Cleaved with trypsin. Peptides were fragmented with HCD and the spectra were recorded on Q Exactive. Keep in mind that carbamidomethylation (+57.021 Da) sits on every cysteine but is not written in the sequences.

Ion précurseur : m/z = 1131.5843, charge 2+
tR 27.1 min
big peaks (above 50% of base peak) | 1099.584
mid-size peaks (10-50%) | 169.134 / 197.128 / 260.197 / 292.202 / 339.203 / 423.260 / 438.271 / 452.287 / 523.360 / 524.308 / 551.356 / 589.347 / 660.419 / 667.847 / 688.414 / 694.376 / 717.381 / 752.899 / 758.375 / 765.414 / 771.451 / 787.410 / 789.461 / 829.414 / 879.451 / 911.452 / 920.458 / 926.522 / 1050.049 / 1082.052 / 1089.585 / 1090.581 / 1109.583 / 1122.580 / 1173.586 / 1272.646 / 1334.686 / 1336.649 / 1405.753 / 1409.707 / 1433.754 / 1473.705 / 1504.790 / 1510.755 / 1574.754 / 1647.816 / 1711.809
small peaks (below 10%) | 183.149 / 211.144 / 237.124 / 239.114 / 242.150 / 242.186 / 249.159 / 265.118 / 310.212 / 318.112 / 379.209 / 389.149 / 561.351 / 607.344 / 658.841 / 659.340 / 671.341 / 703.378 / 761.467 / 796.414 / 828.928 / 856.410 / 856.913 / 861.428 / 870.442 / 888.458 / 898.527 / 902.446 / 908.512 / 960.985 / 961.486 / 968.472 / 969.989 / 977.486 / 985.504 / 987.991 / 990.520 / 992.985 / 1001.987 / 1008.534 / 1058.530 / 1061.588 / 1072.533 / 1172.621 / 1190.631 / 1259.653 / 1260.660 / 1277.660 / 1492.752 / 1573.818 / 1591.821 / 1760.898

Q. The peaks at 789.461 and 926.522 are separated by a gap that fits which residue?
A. The two peaks differ by 137.061; this matches histidine (H), residue mass 137.059.

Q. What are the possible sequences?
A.
#1 VPIQLHTHYTSGVASM(+15.99)TYLK (confident)

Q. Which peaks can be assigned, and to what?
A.
1099.584,p-CH4SO(2+)
339.203,internal PIQ
438.271,b4
688.414,b6
551.356,b5
1433.754,b13
423.260,y3
452.287,internal PIQL
1473.705,y13
789.461,b7
524.308,y4
1122.580,p-H2O(2+)
1510.755,y14-CH4SO
1504.790,b14
197.128,b2
260.197,y2
660.419,a6
1409.707,y13-CH4SO
911.452,y8-NH3
1574.754,y14
1089.585,b9
1647.816,y15-CH4SO
523.360,a5
926.522,b8
1272.646,y12-CH4SO
1711.809,y15
752.899,b14(2+)
829.414,y7
1109.583,y11-CH4SO
765.414,y7-CH4SO
694.376,y6-CH4SO
1173.586,y11
1336.649,y12
1050.049,y19-CH4SO(2+)
292.202,b3-H2O
717.381,b13(2+)
1082.052,y19(2+)
589.347,internal PIQLH
758.375,y6
771.451,b7-H2O
169.134,a2
787.410,b15-H2O(2+)
667.847,b12(2+)
1334.686,b12
1405.753,a13
920.458,b17(2+)
310.212,b3
1190.631,b10
183.149,internal PI-CO
796.414,b15(2+)
898.527,a8
1001.987,b18(2+)
607.344,y5-CH4SO
1072.533,y10
856.913,y15(2+) iso1
242.150,internal IQ
1061.588,a9
659.340,b12-H2O(2+) iso1
908.512,b8-H2O
671.341,y5
239.114,internal HT
1277.660,b11
968.472,y9-NH3
265.118,internal YT
1008.534,y10-CH4SO
211.144,internal PI
1058.530,b19(2+)
856.410,y15(2+)
658.841,b12-H2O(2+)
985.504,y9
1760.898,y16-CH4SO
1591.821,b15
1260.660,b11-H2O iso1
1573.818,b15-H2O
1172.621,b10-H2O
379.209,internal QLH
992.985,b18-H2O(2+)
237.124,internal YT-CO
1259.653,b11-H2O
242.186,y2-H2O
761.467,a7